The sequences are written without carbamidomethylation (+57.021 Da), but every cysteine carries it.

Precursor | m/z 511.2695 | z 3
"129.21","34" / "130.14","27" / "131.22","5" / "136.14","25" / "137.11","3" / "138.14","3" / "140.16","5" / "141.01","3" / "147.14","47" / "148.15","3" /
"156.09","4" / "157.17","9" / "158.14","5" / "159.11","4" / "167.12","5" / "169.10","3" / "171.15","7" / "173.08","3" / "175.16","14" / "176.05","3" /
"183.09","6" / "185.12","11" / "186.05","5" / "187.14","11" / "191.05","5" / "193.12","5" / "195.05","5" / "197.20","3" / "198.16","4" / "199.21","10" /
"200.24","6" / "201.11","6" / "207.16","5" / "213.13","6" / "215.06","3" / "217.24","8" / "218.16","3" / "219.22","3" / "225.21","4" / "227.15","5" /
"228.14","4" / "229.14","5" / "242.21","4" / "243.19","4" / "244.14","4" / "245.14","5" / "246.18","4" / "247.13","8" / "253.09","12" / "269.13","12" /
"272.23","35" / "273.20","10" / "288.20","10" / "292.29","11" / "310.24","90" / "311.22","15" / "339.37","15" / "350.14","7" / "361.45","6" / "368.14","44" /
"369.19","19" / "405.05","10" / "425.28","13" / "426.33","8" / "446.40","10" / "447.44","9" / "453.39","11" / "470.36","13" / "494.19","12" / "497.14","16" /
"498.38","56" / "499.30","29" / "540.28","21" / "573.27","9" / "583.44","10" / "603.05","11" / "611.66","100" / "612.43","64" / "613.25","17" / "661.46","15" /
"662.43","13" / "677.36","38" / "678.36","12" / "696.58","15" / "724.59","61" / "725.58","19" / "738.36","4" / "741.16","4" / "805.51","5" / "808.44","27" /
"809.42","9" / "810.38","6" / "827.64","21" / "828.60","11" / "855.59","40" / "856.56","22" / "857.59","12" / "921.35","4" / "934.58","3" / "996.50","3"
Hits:
1) RLVELLMHN[Deamidated]DYK	near certain
PTMs: deamidation on N9 | Formula: C68H110N18O20S | Monoisotopic mass: 1530.7864 Da | Error: +0.1 ppm | Intensity explained: 50% | Neutral mass: 1530.787 Da | Residues the ladder does not order: R1-V3
Assignments:
  129.21 a1 or y1-H2O
  136.14 Imm-Y
  147.14 y1
  185.12 b3^2
  213.13 y3^2
  310.24 y2
  339.37 y5^2
  405.05 y6^2
  425.28 y3
  470.36 a4
  497.14 b8^2
  498.38 b4
  540.28 y4
  583.44 a5
  603.05 b10-H2O^2
  611.66 b10^2
  677.36 y5
  678.36 y5 M+1
  724.59 b6
  725.58 b6 M+1
  808.44 y6
  809.42 y6 M+1
  855.59 b7
  856.56 b7 M+1

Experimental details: The biological material was derived from Homo sapiens. Conditions of this sample: strain: HEK293T; material: cells; treatment: tandem affinity purification with SFB-TLK1 bait; extract: streptavidin and S-protein affinity purified complexes. Digestion enzyme: trypsin. Spectra were acquired on Orbitrap Fusion Lumos. Expect fragment mass errors of up to 0.5 m/z.